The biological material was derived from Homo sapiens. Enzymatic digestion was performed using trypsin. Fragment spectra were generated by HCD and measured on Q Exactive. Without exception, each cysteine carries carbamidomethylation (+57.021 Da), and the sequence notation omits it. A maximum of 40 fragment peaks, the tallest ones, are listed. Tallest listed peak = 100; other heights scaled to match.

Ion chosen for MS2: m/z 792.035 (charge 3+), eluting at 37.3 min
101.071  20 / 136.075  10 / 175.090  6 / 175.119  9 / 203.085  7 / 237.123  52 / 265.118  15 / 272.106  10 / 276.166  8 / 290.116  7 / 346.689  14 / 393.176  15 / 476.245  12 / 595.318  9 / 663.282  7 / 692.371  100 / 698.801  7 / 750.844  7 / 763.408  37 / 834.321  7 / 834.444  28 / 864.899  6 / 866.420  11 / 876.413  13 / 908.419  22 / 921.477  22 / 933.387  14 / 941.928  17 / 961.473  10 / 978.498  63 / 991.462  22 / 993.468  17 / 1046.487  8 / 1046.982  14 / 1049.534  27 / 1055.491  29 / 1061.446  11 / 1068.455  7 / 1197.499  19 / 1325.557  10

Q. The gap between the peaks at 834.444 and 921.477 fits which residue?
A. A difference of 87.033 is observed; it matches serine (S), residue mass 87.032.

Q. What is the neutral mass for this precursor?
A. Result 2373.083 Da; calc: (m/z − 1.00728) × 3.

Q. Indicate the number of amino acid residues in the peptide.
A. Its length is 21 residues.

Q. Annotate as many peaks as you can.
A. 692.37 is y(6); 978.50 is y(10); 237.12 is a(2); 763.41 is y(7); 1055.49 is y(19)(2+); 834.44 is y(8); 1049.53 is y(11); 921.48 is y(9); 908.42 is b(7); 991.46 is y(18)(2+); 101.07 is Q immonium; 1197.50 is b(9); 941.93 is y(17)(2+); 393.18 is b(3); 265.12 is b(2); 1046.98 is y(19)-NH3(2+); 346.69 is y(6)(2+); 876.41 is y(16)(2+); 136.08 is Y immonium; 961.47 is y(10)-NH3; 1325.56 is b(10); 595.32 is y(5); 175.12 is y(1); 1046.49 is y(19)-H2O(2+); 663.28 is b(10)(2+); 1068.46 is b(8); 698.80 is b(11)(2+)

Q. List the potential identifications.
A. TYQVMRECEQAGSAAPSVFSR
Confidence: very high

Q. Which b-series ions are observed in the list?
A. b2, b3, b7, b8, b9, b10 and b11.